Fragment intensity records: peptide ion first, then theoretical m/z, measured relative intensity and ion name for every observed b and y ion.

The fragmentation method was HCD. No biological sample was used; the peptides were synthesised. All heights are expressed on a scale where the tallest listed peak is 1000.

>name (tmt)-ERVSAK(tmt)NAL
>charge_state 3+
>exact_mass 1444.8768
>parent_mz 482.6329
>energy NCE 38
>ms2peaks
132.102	1000 <y1>
203.139	444 <y2>
258.161	778 <b2^2>
351.211	333 <b4^2>
359.213	167 <b1>
386.729	222 <b5^2>
515.314	222 <b2>
565.358	667 <b6^2>
622.380	889 <b7^2>
674.440	556 <y4>
745.477	278 <y5>
772.451	389 <b5>
832.509	444 <y6>
931.577	222 <y7>
END

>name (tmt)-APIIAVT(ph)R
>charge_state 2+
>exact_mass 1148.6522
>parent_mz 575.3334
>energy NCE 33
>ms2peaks
175.119	440 <y1>
301.207	1000 <b1>
356.133	10 <y2>
398.260	20 <b2>
511.344	100 <b3>
624.428	160 <b4>
695.465	160 <b5>
794.534	110 <b6>
849.459	40 <y7>
END

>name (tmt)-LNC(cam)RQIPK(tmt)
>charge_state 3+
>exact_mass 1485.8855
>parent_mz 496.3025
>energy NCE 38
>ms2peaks
237.168	140 <y2^2>
343.254	90 <b1>
376.276	250 <y1>
387.218	260 <b4^2>
451.247	90 <b5^2>
457.297	140 <b2>
473.328	1000 <y2>
507.789	130 <b6^2>
556.316	40 <b7^2>
572.827	110 <y7^2>
586.413	60 <y3>
617.328	70 <b3>
714.471	40 <y4>
773.429	40 <b4>
1014.572	40 <b6>
END

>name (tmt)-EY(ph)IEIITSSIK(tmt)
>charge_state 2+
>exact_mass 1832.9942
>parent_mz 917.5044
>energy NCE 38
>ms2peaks
359.213	480 <b1>
376.276	1000 <y1>
489.360	270 <y2>
576.392	290 <y3>
602.242	380 <b2>
663.424	310 <y4>
715.327	220 <b3>
764.472	490 <y5>
844.369	700 <b4>
957.453	500 <b5>
990.640	160 <y7>
1070.537	280 <b6>
1119.682	140 <y8>
1171.585	30 <b7>
1232.766	60 <y9>
1458.733	20 <b10>
1475.796	40 <y10>
END